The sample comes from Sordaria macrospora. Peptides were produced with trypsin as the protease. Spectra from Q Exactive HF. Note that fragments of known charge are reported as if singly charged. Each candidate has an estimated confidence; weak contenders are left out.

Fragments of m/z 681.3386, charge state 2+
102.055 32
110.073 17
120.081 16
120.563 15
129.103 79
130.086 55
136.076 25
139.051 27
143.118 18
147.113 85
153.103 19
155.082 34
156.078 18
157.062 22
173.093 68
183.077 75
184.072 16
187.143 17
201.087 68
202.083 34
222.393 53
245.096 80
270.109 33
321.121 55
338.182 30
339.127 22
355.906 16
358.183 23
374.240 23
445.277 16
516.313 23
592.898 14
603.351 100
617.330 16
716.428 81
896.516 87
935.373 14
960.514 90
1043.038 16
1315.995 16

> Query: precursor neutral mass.
In daltons, 1360.663, from (m/z − 1.00728) × 2.

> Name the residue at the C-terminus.
Lysine (K)

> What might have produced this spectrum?
1. EASNPM[+15.9949]LSAANLK - 0.99

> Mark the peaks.
147.11 is y1 | 374.24 is y3 | 445.28 is y4 | 516.31 is y5 | 603.35 is y6 | 716.43 is y7 | 960.51 is y9 | 201.09 is b2 | 129.10 is y1-H2O | 130.09 is y1-NH3 | 896.52 is y9-CH4SO | 183.08 is b2-H2O | 270.11 is b3-H2O | 102.06 is a1 | 173.09 is a2 | 184.07 is int SN-H2O | 202.08 is int SN | 245.10 is int PM[+15.9949]

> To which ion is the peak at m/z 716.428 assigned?
The peak at m/z 716.428 comes from y7, that is, the last 7 residues (LSAANLK), charge 1+.

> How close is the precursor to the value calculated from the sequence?
Theory gives m/z 681.3401; the error is then -2.2 ppm.

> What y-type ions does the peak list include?
y1, y3, y4, y5, y6, y7 and y9.

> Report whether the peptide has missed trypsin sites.
Zero missed sites.